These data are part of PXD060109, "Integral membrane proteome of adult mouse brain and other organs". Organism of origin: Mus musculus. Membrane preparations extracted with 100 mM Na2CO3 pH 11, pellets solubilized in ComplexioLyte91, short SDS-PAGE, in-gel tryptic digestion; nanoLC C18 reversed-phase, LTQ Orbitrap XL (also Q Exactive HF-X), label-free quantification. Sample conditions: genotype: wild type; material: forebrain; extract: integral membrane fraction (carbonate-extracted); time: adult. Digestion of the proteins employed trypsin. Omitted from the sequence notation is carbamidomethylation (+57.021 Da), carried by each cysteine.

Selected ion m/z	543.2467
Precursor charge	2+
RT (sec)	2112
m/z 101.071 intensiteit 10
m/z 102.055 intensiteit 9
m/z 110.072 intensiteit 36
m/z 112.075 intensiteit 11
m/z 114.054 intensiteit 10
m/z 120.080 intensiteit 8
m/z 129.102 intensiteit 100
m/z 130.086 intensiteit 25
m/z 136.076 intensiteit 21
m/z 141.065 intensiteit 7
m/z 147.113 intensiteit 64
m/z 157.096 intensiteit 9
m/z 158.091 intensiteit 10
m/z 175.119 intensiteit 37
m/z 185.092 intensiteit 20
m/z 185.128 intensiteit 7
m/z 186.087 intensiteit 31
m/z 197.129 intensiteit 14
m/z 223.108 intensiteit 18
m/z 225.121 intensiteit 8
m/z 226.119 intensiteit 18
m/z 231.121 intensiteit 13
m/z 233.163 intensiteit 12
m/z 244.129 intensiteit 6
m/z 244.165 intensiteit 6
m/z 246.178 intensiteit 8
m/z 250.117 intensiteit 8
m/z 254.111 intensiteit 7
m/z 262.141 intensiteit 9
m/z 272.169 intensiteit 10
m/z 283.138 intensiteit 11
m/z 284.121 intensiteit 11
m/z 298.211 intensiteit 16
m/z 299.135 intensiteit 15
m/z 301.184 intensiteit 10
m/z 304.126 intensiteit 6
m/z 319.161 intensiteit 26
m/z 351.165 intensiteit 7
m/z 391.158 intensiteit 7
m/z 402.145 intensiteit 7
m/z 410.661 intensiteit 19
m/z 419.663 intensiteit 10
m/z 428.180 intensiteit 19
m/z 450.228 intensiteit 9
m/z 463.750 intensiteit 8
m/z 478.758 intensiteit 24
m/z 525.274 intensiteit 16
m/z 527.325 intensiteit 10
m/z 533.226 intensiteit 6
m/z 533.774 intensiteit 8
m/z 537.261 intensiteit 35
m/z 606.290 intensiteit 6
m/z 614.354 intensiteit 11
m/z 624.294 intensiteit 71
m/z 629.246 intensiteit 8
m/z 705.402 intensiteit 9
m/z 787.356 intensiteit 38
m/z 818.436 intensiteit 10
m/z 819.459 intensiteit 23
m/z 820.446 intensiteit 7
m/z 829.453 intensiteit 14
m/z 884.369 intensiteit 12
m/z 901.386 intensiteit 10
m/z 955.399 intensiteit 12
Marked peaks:
624.294  y6
787.356  y7
175.119  y1
537.261  y5
136.076  immonium Y
185.092  b2
299.135  b3
955.399  y9-NH3
884.369  y8-NH3
158.091  y1-NH3
114.054  b1
157.096  a2
450.228  y4
606.290  y6-H2O
Ranked matches:
1. [+42.0106]-AANYSSTSSR (confident, 99%)
Modifications: acetylation on the N-terminus | Molecular formula: C43H68N14O19 | Calculated mass: 1084.4785 Da | Mass error: +0.3 ppm | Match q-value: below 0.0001 | Source protein: Transmembrane protein 43 (Tmem43, Q9DBS1) | Position in protein: 2-11 | Protein's organism: Mus musculus | Observed mass: 1084.479 Da